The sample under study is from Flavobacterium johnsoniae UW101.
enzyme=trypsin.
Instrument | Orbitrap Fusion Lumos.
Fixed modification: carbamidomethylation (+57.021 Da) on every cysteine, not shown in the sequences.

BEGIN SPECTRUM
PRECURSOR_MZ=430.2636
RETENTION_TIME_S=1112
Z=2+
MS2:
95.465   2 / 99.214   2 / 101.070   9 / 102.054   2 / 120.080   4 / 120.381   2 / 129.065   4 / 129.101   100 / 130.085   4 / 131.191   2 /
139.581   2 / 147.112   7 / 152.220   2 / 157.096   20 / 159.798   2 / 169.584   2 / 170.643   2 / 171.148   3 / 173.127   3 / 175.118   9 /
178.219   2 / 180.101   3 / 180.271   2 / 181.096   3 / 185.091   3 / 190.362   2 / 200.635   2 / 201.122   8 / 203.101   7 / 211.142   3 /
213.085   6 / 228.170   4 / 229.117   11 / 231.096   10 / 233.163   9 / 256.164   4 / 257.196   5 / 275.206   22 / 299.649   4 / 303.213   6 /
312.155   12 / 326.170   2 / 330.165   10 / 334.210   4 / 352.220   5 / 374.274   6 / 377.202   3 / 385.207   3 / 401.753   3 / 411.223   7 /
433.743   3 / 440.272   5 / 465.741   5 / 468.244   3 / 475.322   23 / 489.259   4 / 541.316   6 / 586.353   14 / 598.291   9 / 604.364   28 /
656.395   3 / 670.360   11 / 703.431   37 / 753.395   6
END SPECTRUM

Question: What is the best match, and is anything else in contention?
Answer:
  GVVETVKK - confident

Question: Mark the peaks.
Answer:
m/z 129.101: a2
m/z 703.431: y6
m/z 604.364: y5
m/z 475.322: y4
m/z 275.206: y2
m/z 157.096: b2
m/z 586.353: y5-18
m/z 312.155: internal VET-18
m/z 229.117: internal VE
m/z 231.096: internal ET
m/z 330.165: internal VET
m/z 201.122: internal TV
m/z 203.101: internal ET-28
m/z 147.112: y1
m/z 374.274: y3
m/z 213.085: internal ET-18
m/z 257.196: y2-18
m/z 352.220: y6^2
m/z 256.164: b3
m/z 228.170: a3
m/z 130.085: y1-17
m/z 468.244: b5-18
m/z 401.753: y7^2
m/z 173.127: internal TV-28
m/z 385.207: b4
m/z 102.054: immonium E